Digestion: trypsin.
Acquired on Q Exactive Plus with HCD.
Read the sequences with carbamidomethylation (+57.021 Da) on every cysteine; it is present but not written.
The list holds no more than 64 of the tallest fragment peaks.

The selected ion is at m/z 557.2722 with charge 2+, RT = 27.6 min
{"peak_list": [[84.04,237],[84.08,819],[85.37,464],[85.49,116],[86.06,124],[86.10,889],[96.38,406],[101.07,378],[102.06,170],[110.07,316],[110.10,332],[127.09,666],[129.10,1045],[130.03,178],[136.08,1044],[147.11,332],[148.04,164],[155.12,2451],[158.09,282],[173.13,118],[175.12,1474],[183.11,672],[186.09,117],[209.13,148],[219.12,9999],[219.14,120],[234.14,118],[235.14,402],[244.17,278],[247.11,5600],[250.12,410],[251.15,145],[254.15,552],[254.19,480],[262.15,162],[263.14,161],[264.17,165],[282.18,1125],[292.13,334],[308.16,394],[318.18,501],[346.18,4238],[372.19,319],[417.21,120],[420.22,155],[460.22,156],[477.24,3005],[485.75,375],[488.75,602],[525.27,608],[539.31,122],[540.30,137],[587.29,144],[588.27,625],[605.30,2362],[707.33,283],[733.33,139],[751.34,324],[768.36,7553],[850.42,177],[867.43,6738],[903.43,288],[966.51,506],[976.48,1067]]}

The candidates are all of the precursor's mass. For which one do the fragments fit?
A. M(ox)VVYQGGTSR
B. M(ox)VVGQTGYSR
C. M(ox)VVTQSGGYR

Answer: A, M(ox)VVYQGGTSR.

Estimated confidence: firm, 99%
Annotated peaks:
- Imm-Q-NH3, 84.04
- Imm-Q, 101.07
- Imm-Y, 136.08
- y1-NH3, 158.09
- y1, 175.12
- b2-CH4SO, 183.11
- int. QG, 186.09
- a2, 219.12
- int. VY-CO, 235.14
- b2, 247.11
- y2, 262.15
- int. VY, 263.14
- b3-CH4SO, 282.18
- int. YQ, 292.13
- a3, 318.18
- b3, 346.18
- y4, 420.22
- y5-NH3, 460.22
- y5, 477.24
- precursor-CH4SO++, 525.27
- y6-H2O, 587.29
- y6-NH3, 588.27
- y6, 605.30
- b7-H2O, 733.33
- b7, 751.34
- y7, 768.36
- y8, 867.43
- y9, 966.51